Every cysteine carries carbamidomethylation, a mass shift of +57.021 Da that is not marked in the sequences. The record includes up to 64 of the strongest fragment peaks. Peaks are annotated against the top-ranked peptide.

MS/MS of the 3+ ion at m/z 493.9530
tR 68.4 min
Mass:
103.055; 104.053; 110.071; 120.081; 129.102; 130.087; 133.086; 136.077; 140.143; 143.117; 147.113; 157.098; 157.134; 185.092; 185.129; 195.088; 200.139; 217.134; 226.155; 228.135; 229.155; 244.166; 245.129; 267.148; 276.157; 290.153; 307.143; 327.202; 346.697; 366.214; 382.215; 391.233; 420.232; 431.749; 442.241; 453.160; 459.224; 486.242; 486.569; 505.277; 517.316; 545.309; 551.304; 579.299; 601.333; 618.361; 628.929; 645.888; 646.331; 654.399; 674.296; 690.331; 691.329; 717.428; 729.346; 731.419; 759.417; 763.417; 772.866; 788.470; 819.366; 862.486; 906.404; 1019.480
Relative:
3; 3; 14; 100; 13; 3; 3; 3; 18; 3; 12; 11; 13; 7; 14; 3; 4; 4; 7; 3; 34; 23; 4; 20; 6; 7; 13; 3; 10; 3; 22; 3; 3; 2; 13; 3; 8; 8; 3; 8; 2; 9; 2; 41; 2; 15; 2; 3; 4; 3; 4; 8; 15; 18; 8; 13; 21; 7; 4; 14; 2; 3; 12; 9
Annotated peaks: 110.071: immonium H, 120.081: immonium F, 129.102: y1-18, 130.087: y1-17, 147.113: y1, 157.134: int LA-28, 185.129: int LA, 200.139: int LN-28, 217.134: int FP-28, 226.155: y2-18, 228.135: int LN, 244.166: y2, 245.129: int FP, 290.153: b4(2+), 327.202: int VLN, 346.697: b5(2+), 382.215: b6(2+), 391.233: y3, 431.749: b7(2+), 442.241: b3, 505.277: y4, 545.309: b9(2+), 551.304: a4, 579.299: b4, 601.333: y5-17, 618.361: y5, 645.888: y11-17(2+), 654.399: y11(2+), 717.428: y6, 763.417: b6, 788.470: y7, 862.486: b7
Candidates: {"(carb)-ELRHLAVLNFPK": 0.99}
Mods: carbamylation on the N-terminus | Molecular formula: C68H110N20O17 | Calculated mass: 1478.8358 Da | Mass error: +0.9 ppm | Bonds covered: 10 of 11 | Protein's organism: Homo sapiens | Neutral mass: 1478.837 Da | Order not shown by the fragments: L2-R3

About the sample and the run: Derived from Homo sapiens. Recorded for this sample: strain: U2OS; treatment: untreated; time: 0 h; extract: His10-SUMO-2 conjugate purification (denaturing). Digest: trypsin. Fragmented using HCD.